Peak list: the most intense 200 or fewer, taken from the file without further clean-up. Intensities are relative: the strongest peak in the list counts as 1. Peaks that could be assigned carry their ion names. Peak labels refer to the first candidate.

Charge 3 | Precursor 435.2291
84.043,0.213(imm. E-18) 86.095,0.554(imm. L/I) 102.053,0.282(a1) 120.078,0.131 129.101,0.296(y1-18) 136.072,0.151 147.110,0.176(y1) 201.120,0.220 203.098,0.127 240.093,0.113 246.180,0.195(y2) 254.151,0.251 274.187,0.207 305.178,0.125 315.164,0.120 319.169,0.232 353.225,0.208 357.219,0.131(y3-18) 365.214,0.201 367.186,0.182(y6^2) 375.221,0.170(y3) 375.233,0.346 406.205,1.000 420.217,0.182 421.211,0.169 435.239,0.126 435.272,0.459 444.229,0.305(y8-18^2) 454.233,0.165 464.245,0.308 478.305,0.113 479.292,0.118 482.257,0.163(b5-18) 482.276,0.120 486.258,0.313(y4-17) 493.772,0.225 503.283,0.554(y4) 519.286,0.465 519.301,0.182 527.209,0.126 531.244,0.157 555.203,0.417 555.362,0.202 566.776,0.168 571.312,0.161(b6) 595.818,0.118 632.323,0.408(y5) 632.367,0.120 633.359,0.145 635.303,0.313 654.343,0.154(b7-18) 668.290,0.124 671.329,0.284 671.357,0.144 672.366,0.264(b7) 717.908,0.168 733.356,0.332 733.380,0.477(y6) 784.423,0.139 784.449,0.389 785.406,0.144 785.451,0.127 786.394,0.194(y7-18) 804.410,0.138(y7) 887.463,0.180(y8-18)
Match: EGIVTATEQEVK (confidence 99%)
PTMs: none; Formula: C55H94N14O22; Error: -0.9 ppm; Backbone bonds with an ion: 7 of 11; Protein match: Heat shock protein 75 kDa, mitochondrial (TRAP1, Q12931); Neutral mass: 1302.665 Da

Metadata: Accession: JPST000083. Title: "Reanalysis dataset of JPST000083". Source species: Homo sapiens. Experimental condition: strain: 414C2 induced pluripotent stem cell line; material: cells. The enzyme used for digestion was trypsin. Instrument = TripleTOF 5600.